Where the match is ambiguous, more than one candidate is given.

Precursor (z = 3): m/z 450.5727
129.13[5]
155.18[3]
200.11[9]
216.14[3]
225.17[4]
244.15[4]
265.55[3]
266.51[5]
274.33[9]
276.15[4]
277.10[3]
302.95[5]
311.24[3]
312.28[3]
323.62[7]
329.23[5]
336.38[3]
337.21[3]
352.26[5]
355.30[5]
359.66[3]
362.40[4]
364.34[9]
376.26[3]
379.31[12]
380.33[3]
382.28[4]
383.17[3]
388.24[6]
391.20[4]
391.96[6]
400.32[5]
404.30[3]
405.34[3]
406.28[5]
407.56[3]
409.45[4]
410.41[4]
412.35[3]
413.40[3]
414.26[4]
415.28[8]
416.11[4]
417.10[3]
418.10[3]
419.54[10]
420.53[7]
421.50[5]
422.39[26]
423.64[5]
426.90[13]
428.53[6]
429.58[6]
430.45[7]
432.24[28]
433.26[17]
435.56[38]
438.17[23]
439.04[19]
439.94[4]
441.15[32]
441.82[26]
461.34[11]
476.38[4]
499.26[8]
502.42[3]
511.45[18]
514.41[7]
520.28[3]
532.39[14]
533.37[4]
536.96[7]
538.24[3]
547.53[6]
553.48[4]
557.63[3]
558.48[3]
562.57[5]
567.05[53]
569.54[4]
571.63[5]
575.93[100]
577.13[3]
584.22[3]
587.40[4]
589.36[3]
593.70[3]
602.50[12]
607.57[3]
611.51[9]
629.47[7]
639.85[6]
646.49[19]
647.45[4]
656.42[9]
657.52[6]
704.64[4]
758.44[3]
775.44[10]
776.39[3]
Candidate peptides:
1) AKEFVENAK[Carbamidomethyl]EK (0.70)
2) none of these (0.30)
Observed mass: 1348.696 Da
Fragment ions: 276.15 [y2]; 461.34 [y3]; 532.39 [y4]; 646.49 [y5]; 775.44 [y6]; 438.17 [y7++]; 511.45 [y8++]; 575.93 [y9++]; 200.11 [b2]; 329.23 [b3]; 476.38 [b4]; 602.50 [b10++]; 379.31 [y6-H2O++]; 567.05 [y9-H2O++]; 533.37 [y4 isotope]; 647.45 [y5 isotope]; 776.39 [y6 isotope]

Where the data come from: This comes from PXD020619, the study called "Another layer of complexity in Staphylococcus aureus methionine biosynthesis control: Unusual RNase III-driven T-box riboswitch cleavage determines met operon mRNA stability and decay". The sample analysed here came from Staphylococcus aureus subsp. aureus str. Newman. Enzyme used for proteolysis: trypsin. Fragmentation was carried out by CID. Fragments were measured at unit resolution, so match them within 0.5 m/z.